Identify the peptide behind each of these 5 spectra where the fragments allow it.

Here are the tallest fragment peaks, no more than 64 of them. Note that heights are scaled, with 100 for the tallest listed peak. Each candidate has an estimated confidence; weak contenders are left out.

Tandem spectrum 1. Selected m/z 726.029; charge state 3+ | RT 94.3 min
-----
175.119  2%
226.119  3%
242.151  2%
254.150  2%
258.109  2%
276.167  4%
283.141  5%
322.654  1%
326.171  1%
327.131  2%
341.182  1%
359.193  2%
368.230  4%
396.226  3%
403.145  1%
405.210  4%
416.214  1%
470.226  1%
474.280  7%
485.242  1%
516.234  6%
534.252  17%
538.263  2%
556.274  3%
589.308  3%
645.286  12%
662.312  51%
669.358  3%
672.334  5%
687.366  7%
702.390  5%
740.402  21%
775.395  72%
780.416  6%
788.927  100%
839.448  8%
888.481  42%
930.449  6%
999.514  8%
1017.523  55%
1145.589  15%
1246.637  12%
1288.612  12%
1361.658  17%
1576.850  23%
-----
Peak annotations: y1 +R at 175.119 | y2 +T at 276.167 | y3 +E at 405.210 | y4 +E at 534.252 | y5 +Q at 662.312 | y6 +L at 775.395 | y7 +L at 888.481 | y8 +E at 1017.523 | y9 +Q at 1145.589 | y10 +T at 1246.637 | y11 +D at 1361.658 | b4 at 359.193 | b7 +SQL at 687.366 | b9 +QD at 930.449 | b12 +TQE at 1288.612 | y5-17 at 645.286 | y5-18(2+) at 322.654 | y8-18 at 999.514 | y11-18(2+) at 672.334 | b3-18 at 254.150 | b4-18 at 341.182 | b6-18 at 556.274 | b7-18 at 669.358 | int. QL at 242.151 | int. QE at 258.109 | int. LSSQ at 416.214
ID: ASLSSQLQDTQELLQEETR 99%

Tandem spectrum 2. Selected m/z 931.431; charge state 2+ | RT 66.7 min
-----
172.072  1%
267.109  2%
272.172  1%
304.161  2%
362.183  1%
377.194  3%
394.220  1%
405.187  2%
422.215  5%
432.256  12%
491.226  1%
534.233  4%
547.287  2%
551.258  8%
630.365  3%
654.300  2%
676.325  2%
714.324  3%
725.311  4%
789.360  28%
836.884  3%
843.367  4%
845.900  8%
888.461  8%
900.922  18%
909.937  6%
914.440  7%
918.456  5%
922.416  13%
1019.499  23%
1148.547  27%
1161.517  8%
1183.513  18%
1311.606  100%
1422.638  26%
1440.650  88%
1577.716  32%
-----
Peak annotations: y3 +ERK at 432.256 | y4 +D at 547.287 | y5 +E at 676.325 | y7 +EL at 918.456 | y8 +T at 1019.499 | y9 +E at 1148.547 | y10 +Y at 1311.606 | y11 +E at 1440.650 | y12 +H at 1577.716 | y12(2+) at 789.360 | y13(2+) +L at 845.900 | b1 +(+43.01)-Q at 172.072 | b3 +LH at 422.215 | b4 +E at 551.258 | b5 +Y at 714.324 | b6 +E at 843.367 | y11-18 at 1422.638 | b3-17 at 405.187 | b4-17 at 534.233 | a3 at 394.220 | prec-18(2+) at 922.416 | int. HE at 267.109
ID: (+43.01)-QLHEYETELEDERK 80%

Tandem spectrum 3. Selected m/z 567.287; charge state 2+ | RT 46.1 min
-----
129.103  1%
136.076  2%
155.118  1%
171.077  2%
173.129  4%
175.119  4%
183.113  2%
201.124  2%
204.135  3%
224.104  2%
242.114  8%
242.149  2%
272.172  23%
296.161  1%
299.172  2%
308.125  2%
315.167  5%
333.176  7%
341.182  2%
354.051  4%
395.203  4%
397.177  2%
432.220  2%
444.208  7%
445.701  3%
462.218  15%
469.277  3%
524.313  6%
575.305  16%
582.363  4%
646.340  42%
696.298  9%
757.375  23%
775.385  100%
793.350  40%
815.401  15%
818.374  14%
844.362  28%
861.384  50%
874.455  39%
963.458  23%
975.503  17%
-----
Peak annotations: y2 +GK at 204.135 | y3 +E at 333.176 | y4 +E at 462.218 | y5 +L at 575.305 | y6 +A at 646.340 | y7 +E at 775.385 | y8 +V at 874.455 | y9 +T at 975.503 | y1-18 at 129.103 | y3-18 at 315.167 | y4-18 at 444.208 | y7-18 at 757.375 | b3-18 at 242.114 | b4-18 at 341.182 | int. TV-28 at 173.129 | int. TV-18 at 183.113 | int. TV at 201.124
ID: ASTVEALEEGK 99%

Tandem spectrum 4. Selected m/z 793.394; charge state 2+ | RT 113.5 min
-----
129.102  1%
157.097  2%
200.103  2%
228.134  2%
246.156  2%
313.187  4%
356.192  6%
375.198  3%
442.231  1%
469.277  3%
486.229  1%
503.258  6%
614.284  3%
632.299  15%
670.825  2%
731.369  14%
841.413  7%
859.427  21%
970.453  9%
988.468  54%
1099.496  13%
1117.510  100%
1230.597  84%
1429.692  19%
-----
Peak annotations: y2 +AR at 246.156 | y3 +E at 375.198 | y4 +Q at 503.258 | y5 +E at 632.299 | y6 +V at 731.369 | y7 +Q at 859.427 | y8 +E at 988.468 | y9 +E at 1117.510 | y10 +L at 1230.597 | y12 +AQ at 1429.692 | b1 +(+43.01)-I at 157.097 | b2 +A at 228.134 | b3 +Q at 356.192 | b4 +L at 469.277 | y4-17 at 486.229 | y5-18 at 614.284 | y7-18 at 841.413 | y8-18 at 970.453 | y9-18 at 1099.496 | y11-18(2+) at 670.825 | a1 at 129.102 | int. AQ at 200.103 | int. AQL at 313.187 | int. AQLE at 442.231
ID: (+43.01)-IAQLEEQVEQEAR 90%

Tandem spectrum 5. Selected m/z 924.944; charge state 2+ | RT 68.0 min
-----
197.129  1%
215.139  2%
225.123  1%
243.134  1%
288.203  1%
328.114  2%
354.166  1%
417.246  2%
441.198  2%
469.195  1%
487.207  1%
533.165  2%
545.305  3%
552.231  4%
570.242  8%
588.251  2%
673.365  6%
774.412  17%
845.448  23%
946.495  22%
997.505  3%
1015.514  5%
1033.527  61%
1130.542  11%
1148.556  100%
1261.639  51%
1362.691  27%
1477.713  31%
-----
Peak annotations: y2 +LR at 288.203 | y3 +E at 417.246 | y4 +Q at 545.305 | y5 +Q at 673.365 | y6 +T at 774.412 | y7 +A at 845.448 | y8 +T at 946.495 | y9 +S at 1033.527 | y10 +D at 1148.556 | y11 +L at 1261.639 | y12 +T at 1362.691 | y13 +D at 1477.713 | b2 +EL at 243.134 | b4 +ED at 487.207 | b5 +T at 588.251 | y9-18 at 1015.514 | y10-18 at 1130.542 | b2-18 at 225.123 | b3-18 at 354.166 | b4-18 at 469.195 | b5-18 at 570.242 | a2 at 215.139
ID: ELEDTLDSTATQQELR 99%

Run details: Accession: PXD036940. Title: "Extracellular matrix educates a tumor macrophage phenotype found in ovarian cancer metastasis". Sample origin: Homo sapiens. The proteins underwent trypsin digestion. Instrument of acquisition: Q Exactive.